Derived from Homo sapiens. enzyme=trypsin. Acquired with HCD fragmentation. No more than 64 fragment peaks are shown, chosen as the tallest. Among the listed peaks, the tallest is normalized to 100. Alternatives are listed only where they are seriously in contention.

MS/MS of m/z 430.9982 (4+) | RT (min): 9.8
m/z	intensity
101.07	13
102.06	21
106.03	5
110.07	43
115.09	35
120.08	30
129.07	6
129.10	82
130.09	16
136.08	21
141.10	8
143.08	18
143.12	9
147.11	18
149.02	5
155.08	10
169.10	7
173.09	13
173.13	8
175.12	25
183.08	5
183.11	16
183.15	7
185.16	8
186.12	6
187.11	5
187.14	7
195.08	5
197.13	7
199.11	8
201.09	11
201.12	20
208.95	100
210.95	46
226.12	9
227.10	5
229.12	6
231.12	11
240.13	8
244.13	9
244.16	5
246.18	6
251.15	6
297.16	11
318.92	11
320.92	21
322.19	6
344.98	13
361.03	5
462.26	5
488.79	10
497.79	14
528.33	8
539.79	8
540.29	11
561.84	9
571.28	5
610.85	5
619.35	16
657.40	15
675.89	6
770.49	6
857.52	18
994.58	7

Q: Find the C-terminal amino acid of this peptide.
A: The residue is lysine (K).

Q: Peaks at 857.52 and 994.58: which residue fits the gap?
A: Observed 137.06, residue mass 137.06, matched to histidine (H).

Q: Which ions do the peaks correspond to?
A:
102.06,E immonium
110.07,H immonium
115.09,a(2)
129.10,y(1)-H2O
130.09,y(1)-NH3
143.08,b(2)
147.11,y(1)
244.13,a(3)
488.79,y(9)-H2O^2
497.79,y(9)^2
561.84,y(10)^2
610.85,y(11)-NH3^2
619.35,y(11)^2
657.40,y(6)
675.89,y(12)^2
770.49,y(7)
857.52,y(8)
994.58,y(9)

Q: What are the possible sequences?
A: AAEVLN[Deamidated]KHSLSGRPLK (99%)

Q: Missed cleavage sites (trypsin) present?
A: 1, located after K7.

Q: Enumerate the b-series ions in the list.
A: b2.

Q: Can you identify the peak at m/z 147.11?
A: You are looking at y(1) at m/z 147.11, which corresponds to the last residue (K), charge 1+.

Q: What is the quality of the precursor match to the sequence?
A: Using the theoretical m/z of 430.9981, one obtains an error of +0.3 ppm.